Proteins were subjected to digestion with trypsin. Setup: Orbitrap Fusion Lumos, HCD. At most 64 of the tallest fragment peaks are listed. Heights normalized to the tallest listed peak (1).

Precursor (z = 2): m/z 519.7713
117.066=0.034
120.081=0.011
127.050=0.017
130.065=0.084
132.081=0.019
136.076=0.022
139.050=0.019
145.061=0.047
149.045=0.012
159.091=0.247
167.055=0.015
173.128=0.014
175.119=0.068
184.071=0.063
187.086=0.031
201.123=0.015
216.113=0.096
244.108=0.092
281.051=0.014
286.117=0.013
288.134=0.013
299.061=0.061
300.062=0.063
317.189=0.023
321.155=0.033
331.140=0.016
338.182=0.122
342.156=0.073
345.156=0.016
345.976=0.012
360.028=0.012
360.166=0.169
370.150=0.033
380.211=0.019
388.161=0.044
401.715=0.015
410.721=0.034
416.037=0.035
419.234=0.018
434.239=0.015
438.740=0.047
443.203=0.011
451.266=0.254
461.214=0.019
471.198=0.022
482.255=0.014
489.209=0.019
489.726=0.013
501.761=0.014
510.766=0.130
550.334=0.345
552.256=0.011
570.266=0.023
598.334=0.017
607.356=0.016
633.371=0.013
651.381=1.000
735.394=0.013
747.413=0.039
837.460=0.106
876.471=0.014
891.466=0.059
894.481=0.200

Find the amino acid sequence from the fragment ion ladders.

The precursor at m/z 519.7713, charge 2+, has a neutral mass of 1037.528 Da.

y ions in order from the C-terminus, measured from water plus a proton (19.018):
y1 175.119: +156.101 = R
y2 338.182: +163.063 = Y
y3 451.266: +113.084 = L/I
y4 550.334: +99.068 = V
y5 651.381: +101.047 = T
y6 837.460: +186.079 = W
y7 894.481: +57.021 = G
Whole peptide (MH+) minus the last y ion: 144.05 = perhaps G + S (order unknown)

b ladder as read from the N-terminus, with a proton (1.007) as the base:
b2 145.061: +144.054 = perhaps G + S (order unknown)
b4 388.161: +243.100 = perhaps D + Q, or E + N, or G + W (order unknown)
b5 489.209: +101.048 = T

Sequence with mass gaps: {144.054}GWTVLYR. L stands for leucine or isoleucine, which have the same mass.

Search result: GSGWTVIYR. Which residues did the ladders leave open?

The gap of 144.054 is GS, calculated 144.053.
Total: 1037.529 Da calculated, 1037.528 Da from the precursor.

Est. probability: 99%
Assignments:
ion	m/z
a2	117.066
b2-H2O	127.050
Imm-Y	136.076
b2	145.061
Imm-W	159.091
int TV-CO	173.128
y1	175.119
b3-H2O	184.071
int TV	201.123
int GW-CO	216.113
int GW	244.108
int WT	288.134
y5-H2O²⁺	317.189
y2-NH3	321.155
int SGW	331.140
y2	338.182
int GWT	345.156
a4	360.166
b4-H2O	370.150
b4	388.161
y6-NH3²⁺	410.721
y6²⁺	419.234
y3-NH3	434.239
y7-H2O²⁺	438.740
y3	451.266
a5	461.214
b5-H2O	471.198
y8-H2O²⁺	482.255
b5	489.209
precursor-H2O²⁺	510.766
y4	550.334
b6-H2O	570.266
y5-H2O	633.371
y5	651.381
y6	837.460
y7-H2O	876.471
y7	894.481